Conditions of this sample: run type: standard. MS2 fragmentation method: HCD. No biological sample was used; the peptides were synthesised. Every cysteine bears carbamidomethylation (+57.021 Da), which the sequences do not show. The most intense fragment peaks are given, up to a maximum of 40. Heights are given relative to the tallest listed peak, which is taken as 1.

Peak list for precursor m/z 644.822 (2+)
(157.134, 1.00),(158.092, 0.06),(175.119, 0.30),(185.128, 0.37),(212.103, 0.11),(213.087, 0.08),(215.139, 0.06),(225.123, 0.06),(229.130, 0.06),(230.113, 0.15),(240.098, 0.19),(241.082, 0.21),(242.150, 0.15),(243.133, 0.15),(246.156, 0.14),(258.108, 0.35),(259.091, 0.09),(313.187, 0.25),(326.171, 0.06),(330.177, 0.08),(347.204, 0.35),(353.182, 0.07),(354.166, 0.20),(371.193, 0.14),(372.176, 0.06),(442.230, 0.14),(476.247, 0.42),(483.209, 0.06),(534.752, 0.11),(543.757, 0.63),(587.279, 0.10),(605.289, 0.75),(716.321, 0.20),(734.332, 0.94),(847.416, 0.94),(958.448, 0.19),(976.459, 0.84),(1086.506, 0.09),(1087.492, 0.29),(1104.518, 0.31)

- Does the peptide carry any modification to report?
  Nope.

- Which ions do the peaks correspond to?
  y1 = 175.119, y2 = 246.156, y3 = 347.204, y4 = 476.247, y5 = 605.289, y6 = 734.332, y7 = 847.416, y8 = 976.459, y9 = 1104.518, b2 = 185.128, b3 = 313.187, b4 = 442.230, y1-NH3 = 158.092, y2-NH3 = 229.130, y3-NH3 = 330.177, y5-H2O = 587.279, y6-H2O = 716.321, y8-H2O = 958.448, y9-H2O = 1086.506, y9-NH3 = 1087.492, y9-H2O^2+ = 543.757, a2 = 157.134, int. EL-CO = 215.139, int. EL-H2O = 225.123, int. QE-CO = 230.113, int. QE-H2O = 240.098, int. EE-H2O = 241.082, int. LQ = 242.150, int. EL = 243.133, int. QE = 258.108, int. EE = 259.091, int. LQE-H2O = 353.182, int. ELE-H2O = 354.166, int. LQE = 371.193, int. ELE = 372.176

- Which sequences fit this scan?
  * ALQELEEETAR [99%]

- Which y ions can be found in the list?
  y1, y2, y3, y4, y5, y6, y7, y8 and y9.

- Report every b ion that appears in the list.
  b2, b3 and b4.